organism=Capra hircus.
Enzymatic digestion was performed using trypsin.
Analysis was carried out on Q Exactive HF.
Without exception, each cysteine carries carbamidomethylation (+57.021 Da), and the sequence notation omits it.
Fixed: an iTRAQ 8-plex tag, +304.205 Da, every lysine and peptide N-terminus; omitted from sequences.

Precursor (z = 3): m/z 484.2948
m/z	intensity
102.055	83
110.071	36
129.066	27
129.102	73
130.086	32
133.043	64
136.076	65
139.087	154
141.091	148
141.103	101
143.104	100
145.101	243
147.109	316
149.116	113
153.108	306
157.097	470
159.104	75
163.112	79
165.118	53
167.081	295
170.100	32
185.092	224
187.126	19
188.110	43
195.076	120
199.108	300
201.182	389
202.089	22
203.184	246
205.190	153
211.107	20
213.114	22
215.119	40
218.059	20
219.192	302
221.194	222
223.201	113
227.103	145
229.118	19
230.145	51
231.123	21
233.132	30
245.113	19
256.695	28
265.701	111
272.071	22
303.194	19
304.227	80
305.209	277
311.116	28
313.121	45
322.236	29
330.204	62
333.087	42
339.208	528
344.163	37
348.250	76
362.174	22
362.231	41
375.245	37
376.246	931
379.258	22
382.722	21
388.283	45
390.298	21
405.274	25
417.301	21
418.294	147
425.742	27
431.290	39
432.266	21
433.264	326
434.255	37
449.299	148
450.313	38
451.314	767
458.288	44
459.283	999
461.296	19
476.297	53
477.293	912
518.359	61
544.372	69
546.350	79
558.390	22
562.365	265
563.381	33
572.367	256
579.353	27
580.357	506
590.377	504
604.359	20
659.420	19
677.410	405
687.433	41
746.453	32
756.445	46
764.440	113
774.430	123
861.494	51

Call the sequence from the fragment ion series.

The precursor sits at m/z 484.2948 with charge 3+, so the neutral mass is 1449.863 Da.

We read the y series from the C-terminus, starting from water plus a proton (19.018):
y1 451.314: +432.296 = K(+304.21)
y2 580.357: +129.043 = E
y3 677.410: +97.053 = P
y4 764.440: +87.030 = S
y5 861.494: +97.054 = P
MH+ minus the last y ion: 589.38 = an unassigned stretch

b series from the N-terminal end, starting value H+ (1.007):
b1 376.246: +375.239 = A with the terminal +304.21
b2 477.293: +101.047 = T
b3 590.377: +113.084 = L/I
b4 687.433: +97.056 = P

Matched peptide: ATLPSPEK. Calculated mass: 1449.865 Da. Note that the steps do not separate L from I.

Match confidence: 0.99
Annotation: 451.314 is y1; 580.357 is y2; 677.410 is y3; 339.208 is y3^2; 764.440 is y4; 382.722 is y4^2; 861.494 is y5; 376.246 is b1; 477.293 is b2; 590.377 is b3; 687.433 is b4; 330.204 is y3-H2O^2; 459.283 is b2-H2O; 572.367 is b3-H2O; 756.445 is b5-H2O; 348.250 is a1; 449.299 is a2; 157.097 is int PS-CO; 167.081 is int PS-H2O; 185.092 is int PS; 199.108 is int PE-CO; 227.103 is int PE; 102.055 is E immonium; 305.209 is tag ion